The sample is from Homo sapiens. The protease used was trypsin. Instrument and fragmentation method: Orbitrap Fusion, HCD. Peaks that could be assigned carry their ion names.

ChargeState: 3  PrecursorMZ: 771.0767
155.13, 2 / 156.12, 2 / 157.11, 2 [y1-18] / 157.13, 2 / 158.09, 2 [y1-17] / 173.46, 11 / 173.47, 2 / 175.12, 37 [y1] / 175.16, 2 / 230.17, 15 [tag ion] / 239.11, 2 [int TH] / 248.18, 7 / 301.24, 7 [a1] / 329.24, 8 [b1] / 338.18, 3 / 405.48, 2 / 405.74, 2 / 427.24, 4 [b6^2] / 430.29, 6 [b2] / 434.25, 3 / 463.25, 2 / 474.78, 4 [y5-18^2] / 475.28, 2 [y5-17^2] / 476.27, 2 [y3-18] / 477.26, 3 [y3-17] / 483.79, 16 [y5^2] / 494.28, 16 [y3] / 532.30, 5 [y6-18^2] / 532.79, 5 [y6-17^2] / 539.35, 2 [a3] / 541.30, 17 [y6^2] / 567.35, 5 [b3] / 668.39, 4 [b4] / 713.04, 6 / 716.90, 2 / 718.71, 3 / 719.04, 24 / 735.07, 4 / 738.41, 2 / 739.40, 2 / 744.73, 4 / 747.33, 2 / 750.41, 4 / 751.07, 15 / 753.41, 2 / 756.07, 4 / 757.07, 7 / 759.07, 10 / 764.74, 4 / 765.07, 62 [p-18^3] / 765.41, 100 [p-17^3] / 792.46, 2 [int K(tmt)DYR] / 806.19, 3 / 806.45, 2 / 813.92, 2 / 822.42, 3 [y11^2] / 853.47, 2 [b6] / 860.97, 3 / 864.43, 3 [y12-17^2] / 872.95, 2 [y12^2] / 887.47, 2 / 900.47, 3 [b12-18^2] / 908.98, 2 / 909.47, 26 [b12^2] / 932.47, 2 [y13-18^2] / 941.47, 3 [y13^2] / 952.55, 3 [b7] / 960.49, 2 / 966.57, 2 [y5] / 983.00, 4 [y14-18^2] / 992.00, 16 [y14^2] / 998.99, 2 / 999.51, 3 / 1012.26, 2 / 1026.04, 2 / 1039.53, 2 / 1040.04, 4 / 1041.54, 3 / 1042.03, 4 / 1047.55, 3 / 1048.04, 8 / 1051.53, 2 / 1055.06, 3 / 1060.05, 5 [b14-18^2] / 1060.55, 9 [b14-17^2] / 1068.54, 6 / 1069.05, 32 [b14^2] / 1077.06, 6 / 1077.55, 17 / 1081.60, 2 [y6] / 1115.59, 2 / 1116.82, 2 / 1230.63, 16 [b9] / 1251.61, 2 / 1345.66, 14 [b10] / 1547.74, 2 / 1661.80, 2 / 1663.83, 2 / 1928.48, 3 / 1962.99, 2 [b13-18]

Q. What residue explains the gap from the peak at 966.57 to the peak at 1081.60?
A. The peaks are 115.03 apart, matching aspartate (D) with residue mass 115.03.

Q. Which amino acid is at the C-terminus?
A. Arginine, R.

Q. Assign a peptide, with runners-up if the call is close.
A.
* (tmt)-VTHTGQVYDDK(tmt)DYRR - firm

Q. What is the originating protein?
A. NADH dehydrogenase [ubiquinone] iron-sulfur protein 6, mitochondrial (NDUFS6, O75380), residues 39 to 53.

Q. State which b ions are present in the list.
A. b1, b2, b3, b4, b6, b7, b9, b10, b12 and b14.